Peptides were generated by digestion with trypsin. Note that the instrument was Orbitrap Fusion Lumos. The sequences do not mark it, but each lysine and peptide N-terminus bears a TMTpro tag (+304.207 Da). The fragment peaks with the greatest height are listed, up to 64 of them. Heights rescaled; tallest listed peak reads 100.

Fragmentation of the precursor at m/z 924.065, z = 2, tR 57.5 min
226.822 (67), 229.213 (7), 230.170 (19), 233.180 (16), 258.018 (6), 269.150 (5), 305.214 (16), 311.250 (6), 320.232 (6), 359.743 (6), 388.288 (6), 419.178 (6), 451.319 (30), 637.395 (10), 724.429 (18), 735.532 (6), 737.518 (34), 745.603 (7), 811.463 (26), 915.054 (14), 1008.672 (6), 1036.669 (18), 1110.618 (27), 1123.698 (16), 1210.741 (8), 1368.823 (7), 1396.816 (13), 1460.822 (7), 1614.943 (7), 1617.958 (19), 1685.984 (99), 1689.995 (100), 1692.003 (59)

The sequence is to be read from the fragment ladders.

Neutral mass 1846.115 Da (precursor m/z 924.065, 2+).

The y series is read from the C-terminus and starts from water plus a proton (19.018):
y1 451.319: +432.301 = K(+304.21)
y2 637.395: +186.076 = W
y3 724.429: +87.034 = S
y4 811.463: +87.034 = S
y? 1110.618: +299.155 = a gap consistent with L/I + W
MH+ exceeds the last y ion by 736.50, corresponding to K(+304.21) with the terminal +304.21

Stepping through the b ions from the N-terminus, beginning from a proton (1.007):
b1 737.518: +736.511 = K(+304.21) with the terminal +304.21
b? 1036.669: +299.151 = a gap consistent with L/I + W
b? 1123.698: +87.029 = S
b? 1210.741: +87.043 = S
b? 1396.816: +186.075 = W
What remains between the final b ion and the whole peptide (MH+, less water)? 432.30 = K(+304.21)

The steps fix K(299.151 Da)SSWK, where a mass stands for residues that they leave open.

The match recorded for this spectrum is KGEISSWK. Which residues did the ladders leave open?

299.151: GEI, 299.148 by calculation
Total: 1846.113 Da calculated, 1846.115 Da from the precursor.

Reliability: very strong, 99%
Ions assigned:
451.319: y1
637.395: y2
724.429: y3
811.463: y4
1110.618: y7
737.518: b1
1036.669: b4
1123.698: b5
1210.741: b6
1396.816: b7
1008.672: a4
1368.823: a7
915.054: p-H2O++
305.214: cleaved tag